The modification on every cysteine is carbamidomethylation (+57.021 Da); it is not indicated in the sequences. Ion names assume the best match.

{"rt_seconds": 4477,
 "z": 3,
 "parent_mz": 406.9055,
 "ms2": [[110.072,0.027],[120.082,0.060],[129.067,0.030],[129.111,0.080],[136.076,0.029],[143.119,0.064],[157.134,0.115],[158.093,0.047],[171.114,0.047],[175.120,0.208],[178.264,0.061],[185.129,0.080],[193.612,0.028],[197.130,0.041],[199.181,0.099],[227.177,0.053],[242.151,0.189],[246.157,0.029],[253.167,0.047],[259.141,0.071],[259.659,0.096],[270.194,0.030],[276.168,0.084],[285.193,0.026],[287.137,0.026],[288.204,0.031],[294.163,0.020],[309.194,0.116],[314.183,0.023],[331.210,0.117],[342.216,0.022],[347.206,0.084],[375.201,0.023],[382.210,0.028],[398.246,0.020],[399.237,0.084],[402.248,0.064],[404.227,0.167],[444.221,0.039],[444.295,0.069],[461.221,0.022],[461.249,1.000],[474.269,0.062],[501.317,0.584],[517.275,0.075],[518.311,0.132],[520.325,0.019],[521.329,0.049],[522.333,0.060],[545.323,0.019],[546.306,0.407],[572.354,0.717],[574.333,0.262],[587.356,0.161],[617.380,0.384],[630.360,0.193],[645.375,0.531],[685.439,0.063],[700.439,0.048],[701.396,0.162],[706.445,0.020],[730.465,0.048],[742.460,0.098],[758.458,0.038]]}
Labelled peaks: 175.12 y1 +R | 276.17 y2 +T | 347.21 y3 +A | 404.23 y4 +G | 461.25 y5 +G | 574.33 y6 +L | 270.19 b2 +LR | 399.24 b3 +E | 546.31 b4 +F | 645.38 b5 +V | 758.46 b6 +L | 158.09 y1-NH3 | 259.14 y2-NH3 | 193.61 y4-H2O^2+ | 444.22 y5-NH3 | 253.17 b2-NH3 | 382.21 b3-NH3 | 314.18 b5-H2O^2+ | 518.31 a4 | 617.38 a5 | 730.47 a6 | 129.07 internal-GA | 143.12 internal-LG-CO | 171.11 internal-LG | 287.14 internal-GGAT | 120.08 immonium F
Hits: {"LREFVLGGATR": 0.99}
Modified residues: none | Elemental formula: C54H91N17O15 | Calculated monoisotopic mass: 1217.6881 Da | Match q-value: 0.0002 | Source protein: Universal stress UspA protein (RHE_PC00109, Q2K1F4) | Location: 250-260 | Species: Rhizobium etli

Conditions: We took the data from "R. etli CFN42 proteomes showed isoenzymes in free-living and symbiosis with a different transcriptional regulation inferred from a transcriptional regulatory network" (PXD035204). Organism: Rhizobium etli CFN 42. Cells lysed in urea/CHAPS, reduced, alkylated with IAA, ethanol-precipitated, lysines chemically acetylated, trypsin-digested, SDC removed; nano-LC-MS/MS on Orbitrap, MaxQuant label-free identification. Experimental condition: strain: CFN42; material: bacteroids from root nodules; setting: symbiosis with Phaseolus vulgaris; time: 18 days post-inoculation. Digestion: trypsin. Fragmentation by HCD; spectra measured on LTQ.